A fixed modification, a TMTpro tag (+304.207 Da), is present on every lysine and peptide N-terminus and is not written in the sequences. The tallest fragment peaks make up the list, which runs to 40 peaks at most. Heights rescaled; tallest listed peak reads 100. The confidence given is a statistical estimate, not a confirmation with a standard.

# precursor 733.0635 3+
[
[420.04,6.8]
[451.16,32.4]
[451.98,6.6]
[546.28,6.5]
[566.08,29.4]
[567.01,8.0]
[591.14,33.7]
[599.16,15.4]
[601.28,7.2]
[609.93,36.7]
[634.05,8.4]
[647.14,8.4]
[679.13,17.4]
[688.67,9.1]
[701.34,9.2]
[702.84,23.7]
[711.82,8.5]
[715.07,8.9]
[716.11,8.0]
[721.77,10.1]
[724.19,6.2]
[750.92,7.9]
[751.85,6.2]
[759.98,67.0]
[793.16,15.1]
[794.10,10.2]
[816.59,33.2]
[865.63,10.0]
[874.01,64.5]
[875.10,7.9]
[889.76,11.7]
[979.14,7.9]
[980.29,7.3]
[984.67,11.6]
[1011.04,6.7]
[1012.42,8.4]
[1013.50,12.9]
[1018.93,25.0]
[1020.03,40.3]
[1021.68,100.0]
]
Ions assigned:
451.16 y1
566.08 y2
679.13 y3
793.16 y4
979.14 y5
647.14 y8^2+
889.76 y12^2+
420.04 b1
609.93 b8^2+
702.84 b9^2+
759.98 b10^2+
816.59 b11^2+
874.01 b12^2+
451.98 y1 M+1
567.01 y2 M+1
Peptide candidates:
- DRSEIANQWNLDK | 0.99
PTMs: only the fixed ones
Elemental formula: C83[13C]14H155N23[15N]4O30
Intensity explained: 49%
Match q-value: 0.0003

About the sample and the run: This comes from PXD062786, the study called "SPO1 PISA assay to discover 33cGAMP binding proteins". The biological material was derived from Bacillus phage SPO1. Infected lysate plus ligand (200 µM) heated 48–58 °C; soluble fraction reduced, alkylated, precipitated, trypsin/LysC digested, TMTpro 16-plex labelled, pooled, high-pH fractionated (6); Orbitrap Eclipse with FAIMS, 180-min nanoLC, SPS-MS3 quantification. The proteins underwent trypsin digestion. MS2 spectra: CID, acquired on Orbitrap Eclipse. Fragments were measured at unit resolution, so match them within 0.5 m/z.